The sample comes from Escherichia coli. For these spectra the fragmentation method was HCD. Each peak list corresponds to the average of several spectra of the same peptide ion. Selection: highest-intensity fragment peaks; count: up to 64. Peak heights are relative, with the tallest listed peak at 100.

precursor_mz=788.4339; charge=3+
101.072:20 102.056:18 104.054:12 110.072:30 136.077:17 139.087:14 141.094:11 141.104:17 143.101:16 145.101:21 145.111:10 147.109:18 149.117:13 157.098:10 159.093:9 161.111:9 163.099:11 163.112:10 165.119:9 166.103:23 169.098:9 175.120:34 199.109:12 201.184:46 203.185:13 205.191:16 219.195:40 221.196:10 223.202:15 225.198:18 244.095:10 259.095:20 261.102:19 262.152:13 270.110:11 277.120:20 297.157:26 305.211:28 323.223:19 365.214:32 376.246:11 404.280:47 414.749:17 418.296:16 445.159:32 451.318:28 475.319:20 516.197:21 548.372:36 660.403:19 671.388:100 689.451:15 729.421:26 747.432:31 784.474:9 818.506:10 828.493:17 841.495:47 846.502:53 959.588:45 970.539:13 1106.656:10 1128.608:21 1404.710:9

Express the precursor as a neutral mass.
Using (m/z − 1.00728) × 3, the mass is 2362.280 Da.

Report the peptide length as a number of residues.
Peptide length = 20 residues.

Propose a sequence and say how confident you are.
(itraq8)-VAGQSVIFEGTEGLPAQISR
ID confidence: secure

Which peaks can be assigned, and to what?
mz,ion
101.072,imm Q
102.056,imm E
175.120,y1
262.152,y2
297.157,int(PAQ)
305.211,tag ion
404.280,b1
475.319,b2
660.403,b4
671.388,y6
729.421,b5-H2O
747.432,b5
784.474,y7
818.506,a6
828.493,b6-H2O
841.495,y8
846.502,b6
959.588,b7
970.539,y9
1106.656,b8
1128.608,y11
1404.710,y13

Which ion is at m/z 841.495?
Peak at m/z 841.495, assigned y8: the last 8 residues (GLPAQISR), charge 1+.

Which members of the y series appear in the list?
y1, y2, y6, y7, y8, y9, y11 and y13.